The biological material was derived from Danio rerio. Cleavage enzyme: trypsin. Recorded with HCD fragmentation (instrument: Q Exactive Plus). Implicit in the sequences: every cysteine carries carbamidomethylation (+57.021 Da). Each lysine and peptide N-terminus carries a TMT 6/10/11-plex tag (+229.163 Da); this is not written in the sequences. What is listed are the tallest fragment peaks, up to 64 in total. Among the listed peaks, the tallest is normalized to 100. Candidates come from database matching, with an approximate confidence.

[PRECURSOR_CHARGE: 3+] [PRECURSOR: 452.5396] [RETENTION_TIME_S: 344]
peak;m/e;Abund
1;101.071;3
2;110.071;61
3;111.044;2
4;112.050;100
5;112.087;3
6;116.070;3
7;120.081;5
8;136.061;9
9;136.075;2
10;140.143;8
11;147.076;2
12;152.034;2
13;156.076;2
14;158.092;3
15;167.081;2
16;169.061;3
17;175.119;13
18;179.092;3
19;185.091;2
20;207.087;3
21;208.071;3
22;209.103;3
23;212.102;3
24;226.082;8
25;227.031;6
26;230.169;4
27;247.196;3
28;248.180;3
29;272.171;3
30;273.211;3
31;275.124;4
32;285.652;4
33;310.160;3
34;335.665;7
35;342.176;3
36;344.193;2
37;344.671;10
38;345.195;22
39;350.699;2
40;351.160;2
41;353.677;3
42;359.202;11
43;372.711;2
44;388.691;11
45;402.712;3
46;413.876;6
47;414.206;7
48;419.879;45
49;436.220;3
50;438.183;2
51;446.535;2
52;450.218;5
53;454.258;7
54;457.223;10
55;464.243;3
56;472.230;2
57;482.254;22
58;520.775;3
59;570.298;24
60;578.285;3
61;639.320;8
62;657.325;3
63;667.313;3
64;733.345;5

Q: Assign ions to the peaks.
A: 110.071 = imm H; 112.087 = imm R-NH3; 158.092 = y1-NH3; 167.081 = int. PS-H2O; 175.119 = y1; 185.091 = int. PS; 212.102 = int. PN; 230.169 = tag ion; 275.124 = int. HH; 285.652 = y5++; 310.160 = b3++; 342.176 = y3-NH3; 344.671 = b4-H3PO4++; 345.195 = b1; 359.202 = y3; 388.691 = y7-H3PO4++; 419.879 = p-H3PO4+++; 446.535 = p-H2O+++; 450.218 = b6-H3PO4++; 454.258 = a2; 457.223 = y8-H3PO4++; 464.243 = b2-H2O; 482.254 = b2; 570.298 = y5; 639.320 = y6-H3PO4

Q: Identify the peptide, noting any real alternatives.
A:
1) DHHS[+79.9663]PNPSR (near certain, 99%)

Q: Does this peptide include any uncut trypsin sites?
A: None present.